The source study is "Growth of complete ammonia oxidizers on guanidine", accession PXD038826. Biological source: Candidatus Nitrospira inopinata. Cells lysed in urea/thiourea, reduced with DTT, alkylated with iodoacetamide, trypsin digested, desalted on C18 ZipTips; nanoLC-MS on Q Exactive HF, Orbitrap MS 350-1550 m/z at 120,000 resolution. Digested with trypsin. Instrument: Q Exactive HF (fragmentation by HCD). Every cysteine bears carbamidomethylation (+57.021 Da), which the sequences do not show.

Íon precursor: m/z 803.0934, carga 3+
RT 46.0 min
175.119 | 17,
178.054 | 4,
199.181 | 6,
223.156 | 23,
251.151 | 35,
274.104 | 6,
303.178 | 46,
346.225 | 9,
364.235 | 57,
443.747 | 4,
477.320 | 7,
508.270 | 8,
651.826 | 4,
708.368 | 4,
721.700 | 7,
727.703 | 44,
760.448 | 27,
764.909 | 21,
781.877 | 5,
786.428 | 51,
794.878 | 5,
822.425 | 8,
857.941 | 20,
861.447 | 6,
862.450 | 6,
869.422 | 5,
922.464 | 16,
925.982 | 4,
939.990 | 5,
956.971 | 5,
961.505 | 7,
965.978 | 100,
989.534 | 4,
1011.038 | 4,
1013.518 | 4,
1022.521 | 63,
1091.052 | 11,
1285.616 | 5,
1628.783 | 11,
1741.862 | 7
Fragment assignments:
* 175.119 = y1
* 303.178 = y3
* 443.747 = y8++
* 508.270 = y9++
* 651.826 = y12++
* 708.368 = y13++
* 764.909 = y14++
* 822.425 = y15++
* 857.941 = y16++
* 922.464 = y17++
* 965.978 = y18++
* 1022.521 = y19++
* 1091.052 = y20++
* 727.703 = y20+++
* 364.235 = b3
* 477.320 = b4
* 1285.616 = y12-NH3
* 956.971 = y18-H2O++
* 1013.518 = y19-H2O++
* 346.225 = b3-H2O
* 861.447 = b8-H2O
* 199.181 = a2
* 223.156 = int(LH-CO)
* 251.151 = int(LH)
* 862.450 = b8-H2O M+1
Possible identities:
1) LLHLSEADLLSAEERQALDGAR	almost certain
PTMs: none | Theoretical neutral mass: 2406.2503 Da | Precursor error: +3.3 ppm | Cleavages seen: 13 of 21 | From protein: D-xylulose 5-phosphate/D-fructose 6-phosphate phosphoketolase (NITINOP_0680, A0A0S4KMR1) | Residues: 794-815 | Order taken from the database: S11-E13, R15-D19, G20-A21